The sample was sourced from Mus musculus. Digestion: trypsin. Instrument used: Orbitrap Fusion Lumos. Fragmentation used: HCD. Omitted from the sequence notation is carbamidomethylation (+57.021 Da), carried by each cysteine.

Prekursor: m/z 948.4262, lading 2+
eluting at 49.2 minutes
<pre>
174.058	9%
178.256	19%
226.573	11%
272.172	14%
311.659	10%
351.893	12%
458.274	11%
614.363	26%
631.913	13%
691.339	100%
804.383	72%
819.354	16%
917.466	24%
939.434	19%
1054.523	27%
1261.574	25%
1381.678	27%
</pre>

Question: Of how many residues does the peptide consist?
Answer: Residues: 17.

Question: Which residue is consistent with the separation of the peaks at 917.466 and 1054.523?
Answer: Here the gap is 137.057, a match for histidine (H) with its residue mass of 137.059.

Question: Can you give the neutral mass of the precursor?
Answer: Multiplying (m/z − 1.00728) by 2 gives a neutral mass of 1894.838 Da.

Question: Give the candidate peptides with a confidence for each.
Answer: (+42.01)-MDPEPTEHSTDGVSVPR [0.99]

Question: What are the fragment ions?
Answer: 174.058: b1 | 272.172: y2 | 458.274: y4 | 614.363: y6 | 691.339: y13 2+ | 804.383: y15 2+ | 917.466: y9 | 939.434: prec-H2O 2+ | 1054.523: y10 | 1381.678: y13

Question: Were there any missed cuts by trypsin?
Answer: The peptide contains none.

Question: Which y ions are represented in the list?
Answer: y2, y4, y6, y9, y10, y13 and y15.

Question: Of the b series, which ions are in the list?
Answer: b1.